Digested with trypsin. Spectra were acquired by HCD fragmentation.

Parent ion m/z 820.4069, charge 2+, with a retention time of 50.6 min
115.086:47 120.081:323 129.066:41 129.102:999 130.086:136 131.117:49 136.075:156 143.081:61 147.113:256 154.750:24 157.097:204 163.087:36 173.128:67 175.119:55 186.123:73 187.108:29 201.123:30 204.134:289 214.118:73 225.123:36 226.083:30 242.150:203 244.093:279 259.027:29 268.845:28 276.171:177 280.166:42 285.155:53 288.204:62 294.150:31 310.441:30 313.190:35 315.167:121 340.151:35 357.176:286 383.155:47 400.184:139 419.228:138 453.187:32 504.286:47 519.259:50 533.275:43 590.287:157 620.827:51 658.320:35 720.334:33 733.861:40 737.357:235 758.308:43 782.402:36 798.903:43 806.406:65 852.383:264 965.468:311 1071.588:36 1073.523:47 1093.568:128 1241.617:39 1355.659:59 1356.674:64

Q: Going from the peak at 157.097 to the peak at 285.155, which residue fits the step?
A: Observed 128.058, residue mass 128.059, matched to glutamine (Q).

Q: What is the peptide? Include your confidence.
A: [Carbamyl]-LQDFKLDFGNSQGK
ID confidence: 0.99

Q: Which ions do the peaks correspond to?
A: 120.081 Imm-F, 129.102 a1, 130.086 y1-NH3, 147.113 y1, 157.097 b1, 186.123 y2-H2O, 187.108 y2-NH3, 204.134 y2, 244.093 QD internal, 276.171 FK internal, 285.155 b2, 315.167 y3-NH3, 383.155 b3-NH3, 400.184 b3, 419.228 y4, 519.259 QDFK internal, 590.287 y6, 658.320 b5-NH3, 720.334 y7-NH3, 737.357 y7, 852.383 y8, 965.468 y9, 1093.568 y10, 1355.659 y12

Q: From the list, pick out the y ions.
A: y1, y2, y4, y6, y7, y8, y9, y10 and y12.

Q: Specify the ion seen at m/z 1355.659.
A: m/z 1355.659 corresponds to y12, i.e. the last 12 residues (DFKLDFGNSQGK), charge 1+.

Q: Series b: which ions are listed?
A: b1, b2 and b3.